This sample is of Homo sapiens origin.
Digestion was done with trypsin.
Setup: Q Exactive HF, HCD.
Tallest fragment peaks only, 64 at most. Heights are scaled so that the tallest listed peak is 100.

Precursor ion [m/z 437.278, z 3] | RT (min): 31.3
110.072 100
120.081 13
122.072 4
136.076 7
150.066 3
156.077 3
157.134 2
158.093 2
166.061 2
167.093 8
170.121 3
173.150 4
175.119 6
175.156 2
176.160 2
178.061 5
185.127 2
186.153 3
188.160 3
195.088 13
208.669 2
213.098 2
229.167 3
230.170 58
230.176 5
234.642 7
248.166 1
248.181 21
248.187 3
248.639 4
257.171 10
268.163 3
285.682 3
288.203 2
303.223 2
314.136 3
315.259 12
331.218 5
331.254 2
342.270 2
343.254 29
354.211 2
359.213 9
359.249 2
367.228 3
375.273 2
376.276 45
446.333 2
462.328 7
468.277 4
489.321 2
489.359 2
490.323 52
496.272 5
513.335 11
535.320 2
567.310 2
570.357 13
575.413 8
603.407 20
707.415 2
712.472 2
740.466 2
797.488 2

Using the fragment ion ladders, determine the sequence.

Charge 3+ and m/z 437.278 put the neutral mass of the precursor at 1308.812 Da.

y ions, from the C-terminus, starting at water plus a proton (19.018):
y1 376.276: +357.258 = K(+229.16)
y2 513.335: +137.059 = H
y3 570.357: +57.022 = G
y4 707.415: +137.058 = H
Going from the last y ion to the whole peptide (MH+): 602.40 = residues not identified by this step

b ladder from the N-terminus, baseline proton = 1.007:
b1 343.254: +342.247 = L/I with the terminal +229.16
b2 490.323: +147.069 = F
b3 603.407: +113.084 = L/I
b4 740.466: +137.059 = H
b5 797.488: +57.022 = G
Difference between MH+ less water and the last b ion: 494.32 = a gap that could be H + K(+229.16)

Spectrum assigned to [TMT6plex]-IFIHGHK[TMT6plex] (calc. 1308.807 Da). Telling L from I takes more than these masses.

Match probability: 99%
Ion assignments:
  110.072 imm H
  120.081 imm F
  167.093 int HG-CO
  195.088 int HG
  230.170 tag ion
  257.171 y2++
  285.682 y3++
  315.259 a1+
  343.254 b1+
  354.211 y4++
  359.249 y1-NH3+
  376.276 y1+
  462.328 a2+
  490.323 b2+
  513.335 y2+
  570.357 y3+
  575.413 a3+
  603.407 b3+
  707.415 y4+
  712.472 a4+
  740.466 b4+
  797.488 b5+